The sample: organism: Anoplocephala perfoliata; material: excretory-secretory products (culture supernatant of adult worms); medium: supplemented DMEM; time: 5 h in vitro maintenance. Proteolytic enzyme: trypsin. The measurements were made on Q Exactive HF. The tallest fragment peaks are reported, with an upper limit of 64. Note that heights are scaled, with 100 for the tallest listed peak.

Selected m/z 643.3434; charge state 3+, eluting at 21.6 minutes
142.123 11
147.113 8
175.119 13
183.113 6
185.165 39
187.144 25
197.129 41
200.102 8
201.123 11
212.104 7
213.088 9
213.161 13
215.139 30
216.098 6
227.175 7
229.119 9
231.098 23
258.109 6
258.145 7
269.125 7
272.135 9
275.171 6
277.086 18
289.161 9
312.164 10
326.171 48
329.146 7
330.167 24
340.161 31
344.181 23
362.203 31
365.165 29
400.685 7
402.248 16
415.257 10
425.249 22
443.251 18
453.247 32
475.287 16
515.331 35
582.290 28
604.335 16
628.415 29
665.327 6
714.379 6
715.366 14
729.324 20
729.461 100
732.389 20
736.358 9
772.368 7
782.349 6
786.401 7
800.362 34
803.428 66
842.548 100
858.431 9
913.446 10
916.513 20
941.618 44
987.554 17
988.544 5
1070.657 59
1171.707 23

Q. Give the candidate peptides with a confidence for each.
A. LVPGGGALEM[Oxidation]ALAQELSQK
Chance of being right: 0.95

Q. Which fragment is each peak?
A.
147.113 y(1)
185.165 a(2)
212.104 int(PGG)
213.161 b(2)
258.145 y(2)-NH3
269.125 int(PGGG)
275.171 y(2)
329.146 int(AQE)
330.167 int(ELS)
340.161 int(PGGGA)
362.203 y(3)
453.247 int(PGGGAL)
475.287 y(4)
604.335 y(5)
714.379 y(6)-H2O
715.366 y(6)-NH3
732.389 y(6)
786.401 y(7)-NH3
803.428 y(7)
858.431 y(17)^2+
916.513 y(8)
987.554 y(9)

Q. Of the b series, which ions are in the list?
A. b2.

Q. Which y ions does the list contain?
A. y1, y2, y3, y4, y5, y6, y7, y8, y9 and y17.

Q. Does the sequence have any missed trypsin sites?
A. None.